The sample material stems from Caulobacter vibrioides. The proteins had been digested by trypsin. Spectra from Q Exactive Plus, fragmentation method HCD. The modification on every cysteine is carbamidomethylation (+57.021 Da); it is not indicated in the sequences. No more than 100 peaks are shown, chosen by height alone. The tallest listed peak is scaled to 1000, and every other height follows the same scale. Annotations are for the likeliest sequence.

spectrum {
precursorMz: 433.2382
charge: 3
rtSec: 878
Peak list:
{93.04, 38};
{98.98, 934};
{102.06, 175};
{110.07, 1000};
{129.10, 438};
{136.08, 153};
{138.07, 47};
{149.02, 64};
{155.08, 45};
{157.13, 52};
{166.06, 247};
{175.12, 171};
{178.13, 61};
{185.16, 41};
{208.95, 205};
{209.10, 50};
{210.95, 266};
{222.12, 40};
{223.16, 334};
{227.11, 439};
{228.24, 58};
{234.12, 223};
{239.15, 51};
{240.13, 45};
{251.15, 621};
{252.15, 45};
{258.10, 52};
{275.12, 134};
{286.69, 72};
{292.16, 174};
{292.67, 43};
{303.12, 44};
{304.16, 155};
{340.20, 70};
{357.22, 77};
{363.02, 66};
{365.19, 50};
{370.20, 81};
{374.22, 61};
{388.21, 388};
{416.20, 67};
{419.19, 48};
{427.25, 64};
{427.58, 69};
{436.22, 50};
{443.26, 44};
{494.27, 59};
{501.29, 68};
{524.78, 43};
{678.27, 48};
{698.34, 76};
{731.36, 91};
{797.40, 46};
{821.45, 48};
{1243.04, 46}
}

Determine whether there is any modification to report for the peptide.
No reportable modification.

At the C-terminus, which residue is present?
A, that is, alanine.

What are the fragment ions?
imm H 110.07 | y2-H2O 209.10 | a2 223.16 | y2 227.11 | b2 251.15 | b2+i 252.15 | HH internal 275.12 | y5^2 292.16 | y5^2+i 292.67 | y3 340.20 | b3-H2O 370.20 | b3 388.21 | DKIH internal 494.27 | b4 501.29 | y6 698.34 | y7 797.40

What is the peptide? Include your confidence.
LHHLVDDKIHA
Probability correct: 99%

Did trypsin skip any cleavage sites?
n = 1; after K8.